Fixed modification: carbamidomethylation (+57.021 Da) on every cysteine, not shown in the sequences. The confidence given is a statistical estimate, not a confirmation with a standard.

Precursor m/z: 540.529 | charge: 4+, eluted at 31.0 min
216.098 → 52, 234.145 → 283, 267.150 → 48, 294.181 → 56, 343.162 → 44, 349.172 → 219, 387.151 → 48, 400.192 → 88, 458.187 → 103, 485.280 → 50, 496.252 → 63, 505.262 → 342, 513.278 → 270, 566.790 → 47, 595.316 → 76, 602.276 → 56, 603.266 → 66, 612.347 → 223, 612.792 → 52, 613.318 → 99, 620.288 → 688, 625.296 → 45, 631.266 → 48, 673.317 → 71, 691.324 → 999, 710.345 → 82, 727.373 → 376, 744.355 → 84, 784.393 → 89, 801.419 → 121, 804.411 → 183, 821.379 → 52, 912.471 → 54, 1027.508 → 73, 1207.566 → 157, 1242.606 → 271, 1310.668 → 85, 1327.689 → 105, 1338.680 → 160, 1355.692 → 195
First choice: QRDIVDGKDSQILAN[+0.9840]GVDSK (firm)
Modifications: deamidation on N15
Theoretical neutral mass: 2158.0866 Da
Bonds covered: 13 of 19
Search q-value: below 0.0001
Observed mass: 2158.087 Da
Residues whose order the peaks leave open: Q1-D3, K8-D9, S10-Q11, G16-V17, S19-K20
Ion assignments: 234.145: y2; 349.172: y3; 505.262: y5; 620.288: y6; 691.324: y7; 804.411: y8; 566.790: y11(2+); 400.192: b3; 513.278: b4; 612.347: b5; 727.373: b6; 784.393: b7; 1027.508: b9; 1242.606: b11; 1355.692: b12; 602.276: y6-18; 603.266: y6-17; 673.317: y7-18; 496.252: b4-17; 595.316: b5-17; 710.345: b6-17; 485.280: a4; 1327.689: a12; 216.098: int SQ; 343.162: int AN[+0.9840]GV; 387.151: int N[+0.9840]GVD

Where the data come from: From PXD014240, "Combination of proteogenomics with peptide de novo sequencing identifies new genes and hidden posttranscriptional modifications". The specimen is from Sordaria macrospora. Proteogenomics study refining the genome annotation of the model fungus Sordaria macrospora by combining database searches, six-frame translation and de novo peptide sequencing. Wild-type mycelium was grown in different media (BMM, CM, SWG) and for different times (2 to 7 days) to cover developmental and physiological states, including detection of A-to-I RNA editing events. Digested with trypsin.